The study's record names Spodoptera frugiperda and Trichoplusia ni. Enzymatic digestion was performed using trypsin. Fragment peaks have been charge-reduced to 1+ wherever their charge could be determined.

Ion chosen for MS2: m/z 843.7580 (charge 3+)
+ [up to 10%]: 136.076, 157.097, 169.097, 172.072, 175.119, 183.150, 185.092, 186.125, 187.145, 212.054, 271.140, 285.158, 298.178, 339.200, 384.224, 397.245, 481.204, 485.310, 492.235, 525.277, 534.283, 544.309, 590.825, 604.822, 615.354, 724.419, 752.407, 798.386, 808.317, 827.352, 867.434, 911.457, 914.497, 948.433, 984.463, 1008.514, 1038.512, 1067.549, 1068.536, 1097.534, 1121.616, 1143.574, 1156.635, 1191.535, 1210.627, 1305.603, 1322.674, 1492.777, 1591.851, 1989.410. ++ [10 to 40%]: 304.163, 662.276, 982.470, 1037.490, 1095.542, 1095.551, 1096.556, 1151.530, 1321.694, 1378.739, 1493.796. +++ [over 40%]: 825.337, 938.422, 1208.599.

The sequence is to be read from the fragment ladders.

The 3+ precursor ion, m/z 843.7580, has neutral mass 2528.252 Da.

y series, C-terminal residue first, counted from water plus a proton (19.018):
y1 175.119: +156.101 = R
y2 304.163: +129.044 = E
y 662.276: +358.113 = a gap, not read here
y 825.337: +163.061 = Y
y 938.422: +113.085 = L/I
y 1037.490: +99.068 = V
y 1151.530: +114.040 = N
Spacing between the final y ion and MH+: 1377.73 = a gap, not read here

b ions: N-terminus first, starting mass one proton (1.007):
b2 185.092: +184.085 = a gap consistent with P + S
b3 298.178: +113.086 = L/I
b4 397.245: +99.067 = V
b5 544.309: +147.064 = F
b6 615.354: +71.045 = A
b7 752.407: +137.053 = H
b8 867.434: +115.027 = maybe D
b9 982.470: +115.036 = D
b10 1095.551: +113.081 = L/I
b 1378.739: +283.188 = a gap, not read here
b 1492.777: +114.038 = N
b 1591.851: +99.074 = V

Sequence with mass gaps: [gap 184.085]LVFAH[gap 115.027]DL[gap 283.188]NVLY[gap 358.113]ER. L = Leu or Ile.

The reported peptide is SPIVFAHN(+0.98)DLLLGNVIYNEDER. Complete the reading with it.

Gap 184.085 -> SP (184.085)
Gap 115.027 -> N(+0.98) (115.027)
Gap 283.188 -> LLG (283.190)
Gap 358.113 -> NED (358.112)
Whole peptide: calculated 2528.255 Da, measured 2528.252.

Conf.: 99%
Explained peaks:
Imm-Y 136.08
a2 157.10
internal GN 172.07
y1 175.12
b2 185.09
internal GNV 271.14
internal LGN 285.16
b3 298.18
y2 304.16
internal LGNV 384.22
b4 397.25
internal HN(+0.98)DL 481.20
b5 544.31
b11++ 604.82
b6 615.35
y5 662.28
a7 724.42
b7 752.41
y6-NH3 808.32
y6 825.34
b8 867.43
y7 938.42
b9 982.47
y17-H2O++ 984.46
y8 1037.49
a10 1067.55
b10 1095.55
y9 1151.53
y10-NH3 1191.54
b13 1378.74
b14 1492.78
b15 1591.85